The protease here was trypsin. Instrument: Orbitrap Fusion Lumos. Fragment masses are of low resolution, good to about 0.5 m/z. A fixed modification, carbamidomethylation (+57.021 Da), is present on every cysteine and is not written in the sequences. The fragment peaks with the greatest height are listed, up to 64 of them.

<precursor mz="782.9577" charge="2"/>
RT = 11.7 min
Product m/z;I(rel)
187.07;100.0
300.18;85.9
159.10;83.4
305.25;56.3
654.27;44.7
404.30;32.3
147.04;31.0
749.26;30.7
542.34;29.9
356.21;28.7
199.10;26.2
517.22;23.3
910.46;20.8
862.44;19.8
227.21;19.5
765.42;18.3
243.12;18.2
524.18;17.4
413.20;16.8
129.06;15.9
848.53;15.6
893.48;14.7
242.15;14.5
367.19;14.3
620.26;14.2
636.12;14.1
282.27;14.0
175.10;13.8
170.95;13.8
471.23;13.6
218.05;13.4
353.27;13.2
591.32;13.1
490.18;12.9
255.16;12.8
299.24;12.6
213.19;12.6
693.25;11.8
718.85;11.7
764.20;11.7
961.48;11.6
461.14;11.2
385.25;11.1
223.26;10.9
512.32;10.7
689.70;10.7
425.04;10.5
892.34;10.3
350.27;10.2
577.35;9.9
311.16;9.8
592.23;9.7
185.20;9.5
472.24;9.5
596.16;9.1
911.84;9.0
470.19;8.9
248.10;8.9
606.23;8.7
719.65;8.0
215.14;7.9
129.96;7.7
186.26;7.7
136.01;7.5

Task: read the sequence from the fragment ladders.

Given a precursor m/z of 782.9577 and a charge of 2+, the neutral mass equals 1563.901 Da.

y ladder (C-terminus first), start = water + proton (19.018):
y1 147.04: +128.02 = K/Q
y2 218.05: +71.01 = A
y3 305.25: +87.20 = S
y4 404.30: +99.05 = V
y5 517.22: +112.92 = L/I
y6 654.27: +137.05 = H
y8 910.46: +256.19 = possibly K/Q + K/Q
From the last y ion to the whole peptide (MH+): 654.45 = a stretch of undetermined residues

The b ions, taken from the N-terminus, build up from a proton (1.007):
b? 187.07: +186.06 = a gap that may be W, or A + D, or E + G, or S + V (this step gives no order)
b? 300.18: +113.11 = L/I
b? 413.20: +113.02 = L/I
b? 542.34: +129.14 = E

From b 542.34, y 910.46 and the neutral mass: 113.12 = L/I

So far the sequence reads {186.06}LLEL{256.19}HLVSA(K/Q), with masses in place of the unread parts. L = Leu or Ile.

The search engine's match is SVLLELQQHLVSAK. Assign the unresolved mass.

The gap of 186.06 is SV, calculated 186.100.
The gap of 256.19 is QQ, calculated 256.117.
The peptide's calculated mass is 1563.898 Da.

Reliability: 0.99
Assignments: y1 at 147.04, y2 at 218.05, y3 at 305.25, y4 at 404.30, y5 at 517.22, y6 at 654.27, y8 at 910.46, y9++ at 512.32, b2 at 187.07, b3 at 300.18, b4 at 413.20, b5 at 542.34, y1-H2O at 129.06, b5-H2O at 524.18, a2 at 159.10, a4 at 385.25, b7-H2O or y7-NH3 at 765.42, b8-H2O or y8-NH3 at 893.48